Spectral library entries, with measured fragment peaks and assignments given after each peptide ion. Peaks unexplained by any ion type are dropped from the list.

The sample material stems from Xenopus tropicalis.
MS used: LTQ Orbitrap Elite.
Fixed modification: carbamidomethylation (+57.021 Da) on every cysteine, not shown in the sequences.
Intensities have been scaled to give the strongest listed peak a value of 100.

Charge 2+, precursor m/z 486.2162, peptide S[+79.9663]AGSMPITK
- 70.065/35 = imm. P
- 74.060/8 = imm. T
- 84.081/58 = imm. K-NH3
- 86.096/70 = imm. L/I
- 129.102/65 = y1-H2O
- 130.086/26 = y1-NH3
- 141.065/37 = b2-H3PO4
- 147.112/30 = y1
- 183.149/8 = int(PI-CO)
- 198.086/100 = b3-H3PO4
- 211.143/7 = int(PI)
- 248.159/26 = y2
- 437.225/32 = parent-H3PO4^2
- 458.294/63 = y4
- 676.361/42 = y6
- 733.383/35 = y7
How sure: 0.99

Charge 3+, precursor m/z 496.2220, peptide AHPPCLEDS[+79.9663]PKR
- 110.071/29 = imm. H
- 175.118/24 = y1
- 181.108/36 = a2
- 209.102/100 = b2
- 230.096/5 = int(PC-CO)
- 258.090/12 = int(PC)
- 355.141/7 = int(PPC)
- 400.266/22 = y3
- 469.285/8 = y4-H3PO4
- 493.740/7 = y8-H3PO4^2
- 542.264/24 = y9-H3PO4^2
- 584.311/9 = y5-H3PO4
- 590.789/56 = y10-H3PO4^2
- 597.260/5 = int(PPCLE)
- 639.778/12 = y10^2
- 712.293/9 = int(PPCLED)
- 924.411/5 = y7
- 986.473/11 = y8-H3PO4
How sure: 0.99